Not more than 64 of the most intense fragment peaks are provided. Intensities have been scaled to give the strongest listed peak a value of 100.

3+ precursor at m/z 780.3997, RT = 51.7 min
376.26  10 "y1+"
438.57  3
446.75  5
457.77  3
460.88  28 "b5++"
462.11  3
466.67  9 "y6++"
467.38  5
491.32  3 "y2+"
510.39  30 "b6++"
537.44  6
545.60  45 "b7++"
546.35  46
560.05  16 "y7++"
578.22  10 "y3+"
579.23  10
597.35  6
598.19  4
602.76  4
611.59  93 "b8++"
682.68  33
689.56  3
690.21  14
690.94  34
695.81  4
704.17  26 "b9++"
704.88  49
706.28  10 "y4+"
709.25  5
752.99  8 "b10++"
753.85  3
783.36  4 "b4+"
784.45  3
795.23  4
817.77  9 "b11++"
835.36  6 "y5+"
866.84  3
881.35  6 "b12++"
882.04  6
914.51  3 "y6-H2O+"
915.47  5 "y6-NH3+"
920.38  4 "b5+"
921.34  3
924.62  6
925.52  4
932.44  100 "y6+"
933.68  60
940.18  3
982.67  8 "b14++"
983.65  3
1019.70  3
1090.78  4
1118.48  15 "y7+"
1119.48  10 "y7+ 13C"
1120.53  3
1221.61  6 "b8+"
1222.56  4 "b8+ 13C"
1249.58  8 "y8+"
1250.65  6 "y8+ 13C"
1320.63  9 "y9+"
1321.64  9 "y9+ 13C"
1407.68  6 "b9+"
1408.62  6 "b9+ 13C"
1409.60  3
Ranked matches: {"[TMT6plex]-YLYNHVAMWPEQSDK[TMT6plex]": 0.99}
PTMs: a TMT 6/10/11-plex tag on the N-terminus and a TMT 6/10/11-plex tag on K15; Elemental formula: C102[13C]8H161N23[15N]2O29S; Mass error: -2.1 ppm; Intensity explained: 60%; Cleavages seen: 11 of 14; Species: Homo sapiens; Specificity: one end was not made by the enzyme; Order taken from the database: Y1-N4

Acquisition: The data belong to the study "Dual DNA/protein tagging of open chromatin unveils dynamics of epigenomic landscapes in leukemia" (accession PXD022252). Species: Homo sapiens. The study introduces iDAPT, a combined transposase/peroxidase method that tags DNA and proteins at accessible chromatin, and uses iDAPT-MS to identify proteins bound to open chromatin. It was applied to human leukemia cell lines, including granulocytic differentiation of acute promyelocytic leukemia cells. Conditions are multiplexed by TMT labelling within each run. Sample conditions: material: nuclear lysate; extract: streptavidin enrichment of biotin-tagged chromatin proteins. Digest: trypsin. Acquired on LTQ Orbitrap with CID. Low-resolution MS/MS; allow 0.5 m/z on fragment masses.